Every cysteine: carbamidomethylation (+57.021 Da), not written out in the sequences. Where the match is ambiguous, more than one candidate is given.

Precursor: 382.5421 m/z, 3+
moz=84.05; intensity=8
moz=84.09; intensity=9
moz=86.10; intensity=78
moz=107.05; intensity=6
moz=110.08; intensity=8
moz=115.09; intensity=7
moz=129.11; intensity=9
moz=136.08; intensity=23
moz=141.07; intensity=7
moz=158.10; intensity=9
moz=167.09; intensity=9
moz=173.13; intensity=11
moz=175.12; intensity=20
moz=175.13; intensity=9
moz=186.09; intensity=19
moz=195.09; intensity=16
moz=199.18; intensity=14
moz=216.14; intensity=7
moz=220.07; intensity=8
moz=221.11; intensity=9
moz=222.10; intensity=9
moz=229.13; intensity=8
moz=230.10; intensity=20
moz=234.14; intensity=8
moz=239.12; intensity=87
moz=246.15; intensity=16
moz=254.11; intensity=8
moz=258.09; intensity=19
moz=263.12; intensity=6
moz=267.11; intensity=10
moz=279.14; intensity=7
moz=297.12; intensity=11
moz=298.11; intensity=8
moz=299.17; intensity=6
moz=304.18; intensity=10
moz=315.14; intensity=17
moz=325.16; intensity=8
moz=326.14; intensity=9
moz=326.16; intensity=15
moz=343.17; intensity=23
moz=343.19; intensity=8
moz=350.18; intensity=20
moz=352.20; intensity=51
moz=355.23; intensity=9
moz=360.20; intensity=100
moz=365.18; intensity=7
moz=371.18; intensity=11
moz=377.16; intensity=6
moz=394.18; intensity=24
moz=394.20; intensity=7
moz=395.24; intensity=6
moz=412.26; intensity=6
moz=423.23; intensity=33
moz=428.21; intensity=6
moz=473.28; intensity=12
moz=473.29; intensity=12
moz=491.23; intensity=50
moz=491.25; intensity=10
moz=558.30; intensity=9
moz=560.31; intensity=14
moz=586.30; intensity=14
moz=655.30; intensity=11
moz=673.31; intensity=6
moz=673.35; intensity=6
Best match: THLAYSINAR, probability 99%
Mods: none
Calculated mass: 1144.5989 Da
Error: +4.8 ppm
Explained intensity: 39%
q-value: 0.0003
Taxon: Helicobacter pylori
Ion assignments:
y1+: 175.12
y2+: 246.15
y3+: 360.20
y4+: 473.28
y5+: 560.31
b2+: 239.12
b3+: 352.20
b4+: 423.23
b5+: 586.30
y3-NH3+: 343.17
b2-H2O+: 221.11
a4+: 395.24
a5+: 558.30
internal-INA: 299.17

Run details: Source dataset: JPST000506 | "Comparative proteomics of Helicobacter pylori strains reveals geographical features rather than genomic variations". Sample conditions: organism: Helicobacter pylori. enzyme=trypsin.